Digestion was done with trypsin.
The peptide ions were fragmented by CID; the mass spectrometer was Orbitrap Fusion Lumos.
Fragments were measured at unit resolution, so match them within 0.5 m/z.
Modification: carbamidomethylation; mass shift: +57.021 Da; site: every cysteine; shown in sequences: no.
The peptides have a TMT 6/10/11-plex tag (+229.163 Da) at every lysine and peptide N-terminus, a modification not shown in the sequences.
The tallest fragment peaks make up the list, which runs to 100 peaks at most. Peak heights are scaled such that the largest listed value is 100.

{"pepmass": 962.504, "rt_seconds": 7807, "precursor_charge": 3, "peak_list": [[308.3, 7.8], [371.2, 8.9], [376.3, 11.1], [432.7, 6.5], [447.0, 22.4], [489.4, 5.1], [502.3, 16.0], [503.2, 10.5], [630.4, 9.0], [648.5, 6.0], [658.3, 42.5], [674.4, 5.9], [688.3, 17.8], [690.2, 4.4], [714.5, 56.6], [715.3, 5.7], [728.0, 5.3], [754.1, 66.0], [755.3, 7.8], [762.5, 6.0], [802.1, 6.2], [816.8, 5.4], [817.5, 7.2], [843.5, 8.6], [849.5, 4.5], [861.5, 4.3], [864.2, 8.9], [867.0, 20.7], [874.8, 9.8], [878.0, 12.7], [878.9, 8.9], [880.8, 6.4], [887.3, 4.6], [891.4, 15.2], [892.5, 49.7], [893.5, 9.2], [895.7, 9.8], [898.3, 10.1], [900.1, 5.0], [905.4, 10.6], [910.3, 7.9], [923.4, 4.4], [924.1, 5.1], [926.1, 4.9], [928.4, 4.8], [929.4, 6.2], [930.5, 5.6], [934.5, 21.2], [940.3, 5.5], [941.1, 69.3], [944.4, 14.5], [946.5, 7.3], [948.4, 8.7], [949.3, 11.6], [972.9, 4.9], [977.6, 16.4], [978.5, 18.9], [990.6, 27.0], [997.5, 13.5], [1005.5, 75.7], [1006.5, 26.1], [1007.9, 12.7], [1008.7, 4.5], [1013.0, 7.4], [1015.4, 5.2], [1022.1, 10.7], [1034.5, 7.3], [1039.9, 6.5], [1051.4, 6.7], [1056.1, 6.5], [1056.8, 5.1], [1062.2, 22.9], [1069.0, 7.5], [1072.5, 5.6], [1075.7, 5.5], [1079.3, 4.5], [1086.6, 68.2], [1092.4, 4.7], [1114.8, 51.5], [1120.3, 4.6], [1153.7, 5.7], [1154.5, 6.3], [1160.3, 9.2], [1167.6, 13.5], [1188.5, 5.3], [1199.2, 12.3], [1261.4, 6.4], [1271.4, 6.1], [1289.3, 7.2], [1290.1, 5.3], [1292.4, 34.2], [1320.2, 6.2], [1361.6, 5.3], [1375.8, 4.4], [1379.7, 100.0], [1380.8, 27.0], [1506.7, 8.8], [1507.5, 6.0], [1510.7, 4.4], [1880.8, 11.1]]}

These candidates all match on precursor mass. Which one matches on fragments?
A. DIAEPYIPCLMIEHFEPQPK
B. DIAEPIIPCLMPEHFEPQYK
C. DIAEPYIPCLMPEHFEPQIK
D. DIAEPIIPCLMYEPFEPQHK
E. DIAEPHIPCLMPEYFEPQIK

Option: E; peptide: DIAEPHIPCLMPEYFEPQIK. For the b and y ions, the match counts are 6 for A, 8 for B, 14 for C, 6 for D and 30 for E.

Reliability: 99%
Fragment ions: y1 376.3; b6(2+) 447.0; y2 489.4; a4 630.4; b4 658.3; b10(2+) 688.3; y4 714.5; y4 M+1 715.3; b11(2+) 754.1; b5 755.3; y5 843.5; b13(2+) 867.0; b6 or y12(2+) 892.5; y13(2+) 941.1; b14(2+) 948.4; a7 977.6; y6 990.6; y14(2+) 997.5; b7 1005.5; b7 M+1 1006.5; b15-H2O(2+) 1013.0; b15(2+) 1022.1; b16(2+) 1086.6; y16(2+) 1114.8; y7 1153.7; b18(2+) 1199.2; y19(2+) 1271.4; b10 1375.8; y9 1379.7; y9 M+1 1380.8; b11 1506.7; b11 M+1 1507.5; y10 1510.7; y13 1880.8